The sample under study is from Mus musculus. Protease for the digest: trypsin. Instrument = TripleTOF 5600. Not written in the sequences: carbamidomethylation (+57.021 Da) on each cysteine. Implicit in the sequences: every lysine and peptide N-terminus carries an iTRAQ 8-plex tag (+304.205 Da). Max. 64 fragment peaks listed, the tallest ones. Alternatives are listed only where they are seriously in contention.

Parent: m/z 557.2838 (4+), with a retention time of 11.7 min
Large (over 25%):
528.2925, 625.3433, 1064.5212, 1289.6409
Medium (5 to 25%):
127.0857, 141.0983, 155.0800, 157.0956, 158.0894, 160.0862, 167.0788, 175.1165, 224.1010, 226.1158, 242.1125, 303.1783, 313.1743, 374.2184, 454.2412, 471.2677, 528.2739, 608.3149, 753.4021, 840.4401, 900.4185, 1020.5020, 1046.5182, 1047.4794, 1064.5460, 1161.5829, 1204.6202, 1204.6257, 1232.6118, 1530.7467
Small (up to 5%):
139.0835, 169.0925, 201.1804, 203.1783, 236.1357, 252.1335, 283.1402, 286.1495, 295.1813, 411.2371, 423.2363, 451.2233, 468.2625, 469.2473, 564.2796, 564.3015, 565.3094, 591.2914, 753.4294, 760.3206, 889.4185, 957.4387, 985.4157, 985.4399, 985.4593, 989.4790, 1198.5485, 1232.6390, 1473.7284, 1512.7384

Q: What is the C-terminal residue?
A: Arginine, written R.

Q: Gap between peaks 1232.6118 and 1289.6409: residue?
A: Delta = 57.0291; match: glycine (G) (residue mass 57.0215).

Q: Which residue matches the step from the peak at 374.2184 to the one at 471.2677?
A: The difference is 97.0493, which corresponds to proline (P), residue mass 97.0528.

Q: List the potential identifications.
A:
#1 SGDRGETGPAGPSGAPGPAGAR	confident, 99%

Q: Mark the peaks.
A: 127.0857 is GP-CO internal, 155.0800 is GP internal, 158.0894 is y(1)-NH3, 175.1165 is y(1), 236.1357 is y(5)²⁺, 242.1125 is GPS internal, 252.1335 is PGP internal, 283.1402 is GPAG internal, 286.1495 is y(3)-NH3, 303.1783 is y(3), 313.1743 is y(7)²⁺, 374.2184 is y(4), 454.2412 is y(5)-NH3, 469.2473 is y(11)²⁺, 471.2677 is y(5), 528.2925 is y(6), 564.3015 is b(3), 608.3149 is y(7)-NH3, 625.3433 is y(7), 753.4021 is y(9), 840.4401 is y(10), 889.4185 is y(20)²⁺, 989.4790 is b(7)-H2O, 1046.5182 is b(8)-H2O, 1064.5212 is b(8), 1161.5829 is b(9), 1204.6257 is a(10), 1232.6118 is b(10), 1289.6409 is b(11), 1473.7284 is b(13), 1512.7384 is b(14)-H2O, 1530.7467 is b(14)

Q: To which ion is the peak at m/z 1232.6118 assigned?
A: Identity of m/z 1232.6118: b(10) - the first 10 residues (SGDRGETGPA), charge 1+.